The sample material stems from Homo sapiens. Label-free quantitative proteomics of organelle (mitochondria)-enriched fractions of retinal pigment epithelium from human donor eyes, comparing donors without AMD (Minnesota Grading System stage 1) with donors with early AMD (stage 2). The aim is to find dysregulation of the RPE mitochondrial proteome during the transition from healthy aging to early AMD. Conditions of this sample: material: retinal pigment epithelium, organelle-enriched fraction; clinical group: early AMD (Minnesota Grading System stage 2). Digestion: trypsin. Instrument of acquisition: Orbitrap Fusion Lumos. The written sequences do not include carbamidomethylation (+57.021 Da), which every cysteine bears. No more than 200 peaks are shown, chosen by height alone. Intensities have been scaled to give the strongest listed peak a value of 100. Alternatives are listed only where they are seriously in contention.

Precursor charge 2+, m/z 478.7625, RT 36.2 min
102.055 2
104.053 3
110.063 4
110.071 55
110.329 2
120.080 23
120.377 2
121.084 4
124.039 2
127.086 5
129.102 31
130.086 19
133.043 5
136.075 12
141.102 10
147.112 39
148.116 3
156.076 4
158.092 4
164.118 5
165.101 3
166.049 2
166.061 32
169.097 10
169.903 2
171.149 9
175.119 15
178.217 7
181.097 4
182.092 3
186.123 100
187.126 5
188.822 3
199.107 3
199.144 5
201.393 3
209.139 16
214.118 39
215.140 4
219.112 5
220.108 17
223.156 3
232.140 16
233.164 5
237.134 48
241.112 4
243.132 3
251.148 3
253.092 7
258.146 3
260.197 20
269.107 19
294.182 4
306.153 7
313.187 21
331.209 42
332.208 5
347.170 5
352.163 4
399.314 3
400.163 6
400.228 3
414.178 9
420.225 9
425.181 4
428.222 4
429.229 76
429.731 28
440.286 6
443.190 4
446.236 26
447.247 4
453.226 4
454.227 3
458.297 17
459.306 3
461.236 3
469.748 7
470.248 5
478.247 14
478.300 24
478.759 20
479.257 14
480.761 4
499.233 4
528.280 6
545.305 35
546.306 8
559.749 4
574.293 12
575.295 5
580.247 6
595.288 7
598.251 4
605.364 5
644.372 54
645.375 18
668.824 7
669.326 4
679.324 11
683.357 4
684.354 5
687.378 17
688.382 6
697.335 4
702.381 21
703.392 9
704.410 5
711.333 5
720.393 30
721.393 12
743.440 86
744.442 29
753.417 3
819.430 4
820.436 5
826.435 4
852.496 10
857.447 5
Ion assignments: 147.112 -> y1 | 260.197 -> y2 | 458.297 -> y4 | 605.364 -> y5 | 720.393 -> y6 | 857.447 -> y7 | 429.229 -> y7(2+) | 237.134 -> b2 | 352.163 -> b3 | 499.233 -> b4 | 697.335 -> b6 | 129.102 -> y1-18 | 130.086 -> y1-17 | 440.286 -> y4-18 | 294.182 -> y5-18(2+) | 702.381 -> y6-18 | 420.225 -> y7-18(2+) | 241.112 -> b4-18(2+) | 679.324 -> b6-18 | 209.139 -> a2 | 400.163 -> internal HS(+27.99)F | 110.071 -> imm. H | 120.080 -> imm. F | 121.084 -> imm. F+i | 148.116 -> y1+i | 429.731 -> y7(2+)+i | 721.393 -> y6+i
Hits:
  VHS(+27.99)FPTLK | 0.90
Mods: formylation on S3
Chemical formula: C45H69N11O12
Calculated monoisotopic mass: 955.5127 Da
Mass error: -2.4 ppm
Explained intensity: 34%
Cleavages seen: 6 of 7
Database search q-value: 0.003
Protein: Protein disulfide-isomerase (P4HB, P07237)
Stretches of unproven order: P5-T6